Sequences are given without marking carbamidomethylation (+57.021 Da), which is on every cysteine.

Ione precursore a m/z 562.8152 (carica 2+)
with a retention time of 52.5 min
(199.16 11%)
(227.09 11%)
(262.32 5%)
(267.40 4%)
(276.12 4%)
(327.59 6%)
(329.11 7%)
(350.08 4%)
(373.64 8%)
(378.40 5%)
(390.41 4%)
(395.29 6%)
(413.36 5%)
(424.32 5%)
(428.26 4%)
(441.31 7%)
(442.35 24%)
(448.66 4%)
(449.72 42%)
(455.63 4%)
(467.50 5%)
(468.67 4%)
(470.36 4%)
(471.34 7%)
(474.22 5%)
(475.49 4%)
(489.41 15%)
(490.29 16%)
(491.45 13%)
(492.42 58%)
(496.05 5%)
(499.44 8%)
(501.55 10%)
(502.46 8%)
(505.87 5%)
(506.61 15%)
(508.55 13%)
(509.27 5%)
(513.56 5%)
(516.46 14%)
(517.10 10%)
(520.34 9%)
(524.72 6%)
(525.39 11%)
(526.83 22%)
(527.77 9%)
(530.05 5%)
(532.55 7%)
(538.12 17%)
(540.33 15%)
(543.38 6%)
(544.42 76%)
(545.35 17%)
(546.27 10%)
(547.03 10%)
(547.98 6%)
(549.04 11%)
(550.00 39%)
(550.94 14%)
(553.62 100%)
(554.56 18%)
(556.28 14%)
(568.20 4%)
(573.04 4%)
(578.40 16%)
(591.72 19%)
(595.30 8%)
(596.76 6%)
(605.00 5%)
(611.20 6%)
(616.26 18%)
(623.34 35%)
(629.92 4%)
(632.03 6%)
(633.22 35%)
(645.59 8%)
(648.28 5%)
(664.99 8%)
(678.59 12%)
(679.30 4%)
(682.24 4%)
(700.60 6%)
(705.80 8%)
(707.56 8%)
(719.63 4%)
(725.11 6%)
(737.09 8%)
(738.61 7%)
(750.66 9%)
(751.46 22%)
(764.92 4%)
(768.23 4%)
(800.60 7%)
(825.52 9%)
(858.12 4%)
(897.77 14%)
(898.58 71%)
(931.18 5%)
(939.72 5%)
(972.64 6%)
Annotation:
a2	199.16
b2	227.09
y3	395.29
y7^2	449.72
y4	492.42
y8^2	506.61
precursor-H2O^2	553.62
y5	623.34
b5	633.22
y6	751.46
y7	898.58
b8	972.64
Possible peptides: {"LIFQMPQNK[Label:13C(6)]": 0.99}
Mods: a heavy SILAC label on K9 | Chemical formula: C45[13C]6H83N13O13S | Theoretical neutral mass: 1123.6155 Da | Matched intensity: 33% | Backbone bonds with an ion: 7 of 8 | Precursor neutral mass: 1123.616 Da

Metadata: Derived from Mus musculus. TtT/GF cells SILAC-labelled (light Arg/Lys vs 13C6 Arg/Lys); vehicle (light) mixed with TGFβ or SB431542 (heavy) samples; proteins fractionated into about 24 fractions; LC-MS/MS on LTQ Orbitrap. Digestion: trypsin. The experiment used LTQ Orbitrap as its mass spectrometer. The fragment scans are low resolution (about ±0.5 m/z).